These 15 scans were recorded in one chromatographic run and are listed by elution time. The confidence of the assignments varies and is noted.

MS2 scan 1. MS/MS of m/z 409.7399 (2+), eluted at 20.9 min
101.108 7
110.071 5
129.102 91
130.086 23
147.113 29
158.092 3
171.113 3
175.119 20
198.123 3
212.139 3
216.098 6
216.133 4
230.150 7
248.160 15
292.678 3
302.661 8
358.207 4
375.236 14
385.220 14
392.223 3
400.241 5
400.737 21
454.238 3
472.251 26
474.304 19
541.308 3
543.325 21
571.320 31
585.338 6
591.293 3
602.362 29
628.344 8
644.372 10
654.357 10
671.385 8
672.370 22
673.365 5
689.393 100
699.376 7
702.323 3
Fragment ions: 147.113 y1 +K, 248.160 y2 +T, 385.220 b3 +RLD, 472.251 b4 +S, 571.320 b5 +V, 672.370 b6 +T, 129.102 y1-H2O, 130.086 y1-NH3, 230.150 y2-H2O, 454.238 b4-H2O, 654.357 b6-H2O, 543.325 a5, 644.372 a6, 400.737 p-H2O^2, 101.108 imm(K)
Peptide candidates:
1. RLDSVTK	75%

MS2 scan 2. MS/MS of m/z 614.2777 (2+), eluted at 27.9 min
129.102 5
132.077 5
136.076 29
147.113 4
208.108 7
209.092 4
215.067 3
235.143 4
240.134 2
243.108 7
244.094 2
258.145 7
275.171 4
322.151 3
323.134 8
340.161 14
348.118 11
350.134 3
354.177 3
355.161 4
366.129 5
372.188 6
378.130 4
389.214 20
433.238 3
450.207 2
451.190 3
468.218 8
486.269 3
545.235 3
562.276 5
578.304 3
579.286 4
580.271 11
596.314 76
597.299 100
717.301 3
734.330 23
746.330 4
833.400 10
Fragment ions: nothing assigned
Peptide candidates: not identified

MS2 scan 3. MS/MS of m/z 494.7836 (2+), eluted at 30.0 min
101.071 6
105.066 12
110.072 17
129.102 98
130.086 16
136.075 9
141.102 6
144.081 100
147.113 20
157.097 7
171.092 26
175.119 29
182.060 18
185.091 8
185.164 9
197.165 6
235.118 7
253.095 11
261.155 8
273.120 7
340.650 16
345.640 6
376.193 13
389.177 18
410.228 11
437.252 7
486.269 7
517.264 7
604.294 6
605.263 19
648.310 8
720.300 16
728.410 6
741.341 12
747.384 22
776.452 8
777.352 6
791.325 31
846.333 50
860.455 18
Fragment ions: 147.113 y1 +K, 261.155 y2 +N, 648.310 y5 +C[Carbamidomethyl]NI, 747.384 y6 +V, 860.455 y7 +L, 728.410 b6, 129.102 y1-H2O, 130.086 y1-NH3, 486.269 p-NH3^2
Peptide candidates:
1. KLVC[Carbamidomethyl]NINK	90%
Elemental formula: C42H77N13O12S

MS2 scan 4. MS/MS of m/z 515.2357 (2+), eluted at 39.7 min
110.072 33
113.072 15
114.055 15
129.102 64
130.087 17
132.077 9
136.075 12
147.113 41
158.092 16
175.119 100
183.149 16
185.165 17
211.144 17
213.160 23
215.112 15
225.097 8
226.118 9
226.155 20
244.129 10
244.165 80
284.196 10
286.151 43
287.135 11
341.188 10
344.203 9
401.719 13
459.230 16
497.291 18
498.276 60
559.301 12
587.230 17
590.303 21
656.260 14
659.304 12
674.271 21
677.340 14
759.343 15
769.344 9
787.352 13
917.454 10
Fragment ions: 147.113 y1 +K, 659.304 y5, 787.352 y6 +Q, 129.102 y1-H2O, 130.087 y1-NH3, 769.344 y6-H2O, 225.097 b2-H2O, 215.112 a2, 136.075 imm(Y)
Peptide candidates:
1. NQQSDFYK	75%

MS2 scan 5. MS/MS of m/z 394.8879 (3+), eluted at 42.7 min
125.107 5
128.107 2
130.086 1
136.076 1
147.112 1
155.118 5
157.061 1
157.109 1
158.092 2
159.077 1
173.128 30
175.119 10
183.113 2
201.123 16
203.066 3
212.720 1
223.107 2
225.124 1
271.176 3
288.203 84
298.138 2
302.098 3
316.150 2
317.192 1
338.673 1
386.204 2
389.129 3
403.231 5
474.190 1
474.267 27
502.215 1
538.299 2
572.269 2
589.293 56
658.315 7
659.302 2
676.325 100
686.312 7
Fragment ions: nothing assigned
Peptide candidates: unassigned

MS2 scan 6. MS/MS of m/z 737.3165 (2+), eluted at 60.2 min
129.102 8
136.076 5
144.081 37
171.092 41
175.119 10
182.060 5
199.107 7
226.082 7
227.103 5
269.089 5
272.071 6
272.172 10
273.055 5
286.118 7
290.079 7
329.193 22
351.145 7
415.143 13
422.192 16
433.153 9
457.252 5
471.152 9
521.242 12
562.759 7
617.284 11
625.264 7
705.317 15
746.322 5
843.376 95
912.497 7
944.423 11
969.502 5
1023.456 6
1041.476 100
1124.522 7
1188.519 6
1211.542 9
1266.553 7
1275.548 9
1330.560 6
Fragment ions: nothing assigned
Peptide candidates: unassigned

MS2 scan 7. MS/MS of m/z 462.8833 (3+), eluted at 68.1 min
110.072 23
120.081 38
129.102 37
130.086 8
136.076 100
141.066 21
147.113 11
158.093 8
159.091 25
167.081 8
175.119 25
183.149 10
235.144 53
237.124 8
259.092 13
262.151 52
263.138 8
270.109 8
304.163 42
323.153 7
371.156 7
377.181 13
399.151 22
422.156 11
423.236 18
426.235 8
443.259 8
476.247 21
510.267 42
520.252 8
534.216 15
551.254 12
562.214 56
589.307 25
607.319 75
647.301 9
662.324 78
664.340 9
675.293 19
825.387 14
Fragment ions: nothing assigned
Peptide candidates: no peptide assigned

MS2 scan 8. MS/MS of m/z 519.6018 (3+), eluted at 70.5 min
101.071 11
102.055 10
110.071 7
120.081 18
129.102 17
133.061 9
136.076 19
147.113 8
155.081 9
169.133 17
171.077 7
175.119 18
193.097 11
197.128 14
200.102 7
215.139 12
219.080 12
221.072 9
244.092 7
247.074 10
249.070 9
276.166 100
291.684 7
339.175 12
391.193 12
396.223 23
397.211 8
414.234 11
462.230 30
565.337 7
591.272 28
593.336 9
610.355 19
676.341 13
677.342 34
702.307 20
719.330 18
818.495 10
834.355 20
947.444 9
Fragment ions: nothing assigned
Peptide candidates: unassigned

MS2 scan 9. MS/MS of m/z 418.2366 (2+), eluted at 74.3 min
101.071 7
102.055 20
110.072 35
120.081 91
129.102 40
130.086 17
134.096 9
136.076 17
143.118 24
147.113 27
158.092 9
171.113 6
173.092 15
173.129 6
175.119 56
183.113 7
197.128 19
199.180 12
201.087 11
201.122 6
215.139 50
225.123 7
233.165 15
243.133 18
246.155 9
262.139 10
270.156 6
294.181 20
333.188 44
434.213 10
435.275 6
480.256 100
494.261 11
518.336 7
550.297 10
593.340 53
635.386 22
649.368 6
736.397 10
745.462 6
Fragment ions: 175.119 y1 +R, 246.155 y2 +A, 333.188 y3 +S, 480.256 y4 +F, 593.340 y5 +I, 243.133 b2 +EL, 158.092 y1-NH3, 225.123 b2-H2O, 102.055 a1, 215.139 a2, 120.081 imm(F)
Peptide candidates:
1. ELIFSAR	90%
Elemental formula: C38H62N10O11

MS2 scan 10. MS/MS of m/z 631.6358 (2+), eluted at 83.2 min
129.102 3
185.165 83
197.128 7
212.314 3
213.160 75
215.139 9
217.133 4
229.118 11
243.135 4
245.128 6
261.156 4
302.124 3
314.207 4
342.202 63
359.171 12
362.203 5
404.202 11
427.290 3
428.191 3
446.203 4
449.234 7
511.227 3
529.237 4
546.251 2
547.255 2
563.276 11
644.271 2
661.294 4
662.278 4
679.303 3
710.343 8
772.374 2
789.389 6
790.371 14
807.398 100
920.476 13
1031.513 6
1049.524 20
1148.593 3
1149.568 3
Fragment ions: nothing assigned
Peptide candidates: not identified
Some peaks fit a peptide that may have been co-isolated: IVEIPFNSTNK [z=2] - 213.160 b2, 261.156 y2, 342.202 b3, 362.203 y3, 449.234 y4, 563.276 y5, 710.343 y6, 807.398 y7, 1049.524 y9, 1148.593 y10

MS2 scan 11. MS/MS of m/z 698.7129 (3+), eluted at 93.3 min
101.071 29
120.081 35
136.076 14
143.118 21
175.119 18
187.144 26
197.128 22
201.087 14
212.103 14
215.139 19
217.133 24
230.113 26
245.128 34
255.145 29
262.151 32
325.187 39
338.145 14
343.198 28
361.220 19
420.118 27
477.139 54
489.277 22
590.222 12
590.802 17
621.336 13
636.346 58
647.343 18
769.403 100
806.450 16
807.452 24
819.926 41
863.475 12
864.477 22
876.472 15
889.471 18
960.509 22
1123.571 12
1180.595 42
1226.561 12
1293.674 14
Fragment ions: nothing assigned
Peptide candidates: no confident match

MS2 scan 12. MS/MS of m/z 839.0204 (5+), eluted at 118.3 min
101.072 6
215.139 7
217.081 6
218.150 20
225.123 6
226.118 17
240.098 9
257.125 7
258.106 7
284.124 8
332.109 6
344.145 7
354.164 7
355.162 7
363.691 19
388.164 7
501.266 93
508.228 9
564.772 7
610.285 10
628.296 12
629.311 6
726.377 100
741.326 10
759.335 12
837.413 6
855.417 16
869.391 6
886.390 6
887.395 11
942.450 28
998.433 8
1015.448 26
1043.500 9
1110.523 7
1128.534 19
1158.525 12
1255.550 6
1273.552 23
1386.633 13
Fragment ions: nothing assigned
Peptide candidates: unassigned
Some peaks fit a peptide that may have been co-isolated: ELEQQMQQILDDTSEPQPGEAK [z=3] - 218.150 y2, 501.266 y5, 628.296 b5, 726.377 y7, 759.335 b6, 855.417 y8, 887.395 b7, 942.450 y9, 1015.448 b8, 1043.500 y10, 1128.534 b9, 1158.525 y11, 1273.552 y12, 1386.633 y13

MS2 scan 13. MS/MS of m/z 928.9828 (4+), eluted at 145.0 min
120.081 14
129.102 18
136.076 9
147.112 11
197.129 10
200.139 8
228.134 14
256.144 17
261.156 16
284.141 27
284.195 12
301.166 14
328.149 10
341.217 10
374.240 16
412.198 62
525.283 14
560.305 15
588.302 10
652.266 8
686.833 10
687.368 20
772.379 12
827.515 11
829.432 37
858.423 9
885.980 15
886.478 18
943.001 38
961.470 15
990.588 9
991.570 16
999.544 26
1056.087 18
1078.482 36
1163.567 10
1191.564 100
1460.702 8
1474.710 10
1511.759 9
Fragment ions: nothing assigned
Peptide candidates: unidentified

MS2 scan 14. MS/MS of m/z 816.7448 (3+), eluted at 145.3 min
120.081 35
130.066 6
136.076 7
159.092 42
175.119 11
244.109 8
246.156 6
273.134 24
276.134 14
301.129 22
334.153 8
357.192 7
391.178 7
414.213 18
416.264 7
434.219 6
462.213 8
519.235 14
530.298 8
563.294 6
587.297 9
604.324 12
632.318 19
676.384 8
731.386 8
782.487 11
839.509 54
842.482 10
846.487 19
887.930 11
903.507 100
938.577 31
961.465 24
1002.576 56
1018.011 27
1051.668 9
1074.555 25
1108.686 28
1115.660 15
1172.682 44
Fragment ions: nothing assigned
Peptide candidates: no reliable match
Some peaks fit a peptide that may have been co-isolated: GAFWGLVGGLLM[Oxidation]GLAR [z=2] - 175.119 y1, 246.156 y2, 276.134 b3, 416.264 y4, 462.213 b4, 519.235 b5, 563.294 y5, 632.318 b6, 676.384 y6, 731.386 b7, 846.487 y8, 903.507 y9, 1002.576 y10, 1115.660 y11, 1172.682 y12

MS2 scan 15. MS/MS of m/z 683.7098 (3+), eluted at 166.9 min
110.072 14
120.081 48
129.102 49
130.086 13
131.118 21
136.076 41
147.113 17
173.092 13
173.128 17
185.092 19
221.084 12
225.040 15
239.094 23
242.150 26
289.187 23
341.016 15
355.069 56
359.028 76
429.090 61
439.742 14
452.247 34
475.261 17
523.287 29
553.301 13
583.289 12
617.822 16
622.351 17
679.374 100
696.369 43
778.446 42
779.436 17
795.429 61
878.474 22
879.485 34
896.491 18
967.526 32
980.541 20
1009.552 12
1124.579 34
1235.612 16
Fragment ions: nothing assigned
Peptide candidates: no confident match

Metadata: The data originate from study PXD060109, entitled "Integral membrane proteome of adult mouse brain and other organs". The sample derives from Mus musculus. The digesting enzyme was trypsin.